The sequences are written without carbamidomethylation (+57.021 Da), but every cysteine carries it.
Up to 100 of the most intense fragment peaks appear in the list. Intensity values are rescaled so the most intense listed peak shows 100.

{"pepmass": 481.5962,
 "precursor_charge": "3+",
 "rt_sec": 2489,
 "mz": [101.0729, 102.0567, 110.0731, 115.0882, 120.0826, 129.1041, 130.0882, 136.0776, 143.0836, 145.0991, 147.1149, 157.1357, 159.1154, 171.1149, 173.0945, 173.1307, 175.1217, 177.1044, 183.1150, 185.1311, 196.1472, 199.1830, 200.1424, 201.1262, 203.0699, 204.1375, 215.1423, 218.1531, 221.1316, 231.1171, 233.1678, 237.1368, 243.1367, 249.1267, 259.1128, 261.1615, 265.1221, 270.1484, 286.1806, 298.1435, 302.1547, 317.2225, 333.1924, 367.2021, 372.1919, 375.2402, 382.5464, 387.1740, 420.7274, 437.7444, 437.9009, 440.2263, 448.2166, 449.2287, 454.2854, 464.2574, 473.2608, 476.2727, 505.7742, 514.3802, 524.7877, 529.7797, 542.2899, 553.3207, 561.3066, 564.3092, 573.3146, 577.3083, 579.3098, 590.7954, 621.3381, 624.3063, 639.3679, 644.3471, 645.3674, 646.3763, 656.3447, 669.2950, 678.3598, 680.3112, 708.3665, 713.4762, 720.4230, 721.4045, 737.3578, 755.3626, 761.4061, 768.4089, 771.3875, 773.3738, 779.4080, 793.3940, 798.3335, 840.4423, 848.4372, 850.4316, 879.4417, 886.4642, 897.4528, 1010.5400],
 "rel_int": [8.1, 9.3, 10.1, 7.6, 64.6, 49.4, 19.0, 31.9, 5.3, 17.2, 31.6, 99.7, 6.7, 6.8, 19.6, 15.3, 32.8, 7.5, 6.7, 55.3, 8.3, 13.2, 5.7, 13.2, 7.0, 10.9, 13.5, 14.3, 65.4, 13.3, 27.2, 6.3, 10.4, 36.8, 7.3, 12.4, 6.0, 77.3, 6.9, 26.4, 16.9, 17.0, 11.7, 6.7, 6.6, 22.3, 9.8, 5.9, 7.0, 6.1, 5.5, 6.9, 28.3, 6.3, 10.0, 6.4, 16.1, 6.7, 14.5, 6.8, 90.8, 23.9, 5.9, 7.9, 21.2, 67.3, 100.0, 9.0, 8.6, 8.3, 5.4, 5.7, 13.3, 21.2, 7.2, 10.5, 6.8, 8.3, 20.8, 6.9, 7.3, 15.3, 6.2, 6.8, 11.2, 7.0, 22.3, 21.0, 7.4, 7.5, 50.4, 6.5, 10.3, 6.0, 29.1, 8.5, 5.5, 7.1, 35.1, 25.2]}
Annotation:
mz,ion
147.1149,y1
218.1531,y2
317.2225,y3
159.1154,y3 2+
454.2854,y4
639.3679,y6
768.4089,y7
897.4528,y8
449.2287,y8 2+
1010.5400,y9
505.7742,y9 2+
579.3098,y10 2+
185.1311,b2
286.1806,b3
129.1041,y1-H2O
130.0882,y1-NH3
200.1424,y2-H2O
201.1262,y2-NH3
879.4417,y8-H2O
440.2263,y8-H2O 2+
656.3447,y12-H2O 2+
157.1357,a2
102.0567,Imm-E
110.0731,Imm-H
120.0826,Imm-F
Ranked matches:
1. IATFLEENAHVAK - probable
Mods: none
Molecular formula: C65H103N17O20
Intensity explained: 30%
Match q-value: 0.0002
Observed mass: 1441.767 Da

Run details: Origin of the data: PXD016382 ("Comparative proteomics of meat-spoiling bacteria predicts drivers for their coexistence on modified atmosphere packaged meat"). Cells lysed in 8 M urea by bead beating, reduced (DTT), alkylated (chloroacetamide), trypsin digested, desalted; nanoLC C18 50 min gradient on Q Exactive HF-X, DDA, HCD, positive mode, label-free quantification. The sample was digested using trypsin. Setup: Q Exactive HF-X, HCD.